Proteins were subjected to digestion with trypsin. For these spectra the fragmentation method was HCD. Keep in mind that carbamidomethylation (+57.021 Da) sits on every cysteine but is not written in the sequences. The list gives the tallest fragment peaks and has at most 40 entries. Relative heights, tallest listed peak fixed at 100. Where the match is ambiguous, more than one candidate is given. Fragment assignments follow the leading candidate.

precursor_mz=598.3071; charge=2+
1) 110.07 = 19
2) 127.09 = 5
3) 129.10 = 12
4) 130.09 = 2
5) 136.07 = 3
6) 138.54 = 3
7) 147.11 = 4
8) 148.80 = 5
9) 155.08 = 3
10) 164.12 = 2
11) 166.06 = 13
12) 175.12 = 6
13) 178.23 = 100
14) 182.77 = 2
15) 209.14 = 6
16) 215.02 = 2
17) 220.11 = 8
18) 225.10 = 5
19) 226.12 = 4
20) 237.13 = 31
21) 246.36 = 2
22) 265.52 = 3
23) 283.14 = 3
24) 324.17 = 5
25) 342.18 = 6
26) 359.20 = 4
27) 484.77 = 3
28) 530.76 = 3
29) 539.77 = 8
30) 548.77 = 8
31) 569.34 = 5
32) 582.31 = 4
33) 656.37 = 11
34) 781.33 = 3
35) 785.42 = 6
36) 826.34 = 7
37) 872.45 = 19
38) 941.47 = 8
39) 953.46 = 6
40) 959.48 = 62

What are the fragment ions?
  175.12 y1 +R
  359.20 y3 +PS
  569.34 y5 +PL
  656.37 y6 +S
  785.42 y7 +E
  872.45 y8 +S
  959.48 y9 +S
  548.77 y10^2 +H
  237.13 b2 +VH
  324.17 b3 +S
  342.18 y3-17
  941.47 y9-18
  539.77 y10-18^2
  209.14 a2
  225.10 internal HS
  110.07 immonium H

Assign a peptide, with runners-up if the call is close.
VHSSESPLPSR - 99%

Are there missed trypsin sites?
No site was missed.